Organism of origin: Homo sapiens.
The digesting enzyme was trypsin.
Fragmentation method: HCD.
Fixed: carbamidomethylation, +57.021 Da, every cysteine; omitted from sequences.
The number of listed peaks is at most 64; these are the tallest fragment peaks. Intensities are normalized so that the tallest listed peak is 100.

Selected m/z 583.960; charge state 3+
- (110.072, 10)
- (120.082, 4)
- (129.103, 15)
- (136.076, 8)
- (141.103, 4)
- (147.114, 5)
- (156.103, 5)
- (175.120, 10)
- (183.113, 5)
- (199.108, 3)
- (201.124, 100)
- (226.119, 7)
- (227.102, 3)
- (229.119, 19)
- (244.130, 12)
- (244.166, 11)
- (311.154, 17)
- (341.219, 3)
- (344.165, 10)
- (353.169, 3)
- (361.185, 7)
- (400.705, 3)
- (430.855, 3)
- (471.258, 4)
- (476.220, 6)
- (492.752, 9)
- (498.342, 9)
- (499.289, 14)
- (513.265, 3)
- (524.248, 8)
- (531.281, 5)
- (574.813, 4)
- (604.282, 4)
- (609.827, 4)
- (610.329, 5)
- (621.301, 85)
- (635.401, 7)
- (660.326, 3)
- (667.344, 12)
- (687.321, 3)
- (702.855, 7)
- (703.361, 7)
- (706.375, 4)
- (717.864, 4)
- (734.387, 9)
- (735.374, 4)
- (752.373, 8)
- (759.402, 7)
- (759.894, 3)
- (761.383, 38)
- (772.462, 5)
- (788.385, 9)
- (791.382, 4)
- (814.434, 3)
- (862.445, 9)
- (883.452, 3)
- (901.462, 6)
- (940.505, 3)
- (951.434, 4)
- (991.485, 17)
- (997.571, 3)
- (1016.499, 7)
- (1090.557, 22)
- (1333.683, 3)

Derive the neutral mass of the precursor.
1748.858 Da, i.e. (m/z − 1.00728) × 3.

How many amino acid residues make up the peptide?
Length: 15 residues.

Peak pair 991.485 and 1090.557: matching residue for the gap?
Measured gap 99.072 versus residue mass 99.068: a match to valine (V).

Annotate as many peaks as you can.
ion	m/z
imm(Y)	136.076
y1	175.120
a2	201.124
b2	229.119
int(N[+0.9840]K)	244.130
y5^2	311.154
y3	361.185
y4	524.248
y5-17	604.282
y10^2	609.827
y10^2 iso1	610.329
y5	621.301
b6	660.326
y11^2	667.344
y12^2	717.864
y6	734.387
y13-18^2	752.373
y13^2	761.383
b14^2	788.385
y7	862.445
y8	991.485
b9	1016.499
y9	1090.557
y11	1333.683

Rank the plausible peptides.
DISTN[+0.9840]KVEQIPYGER
How sure: high, 99%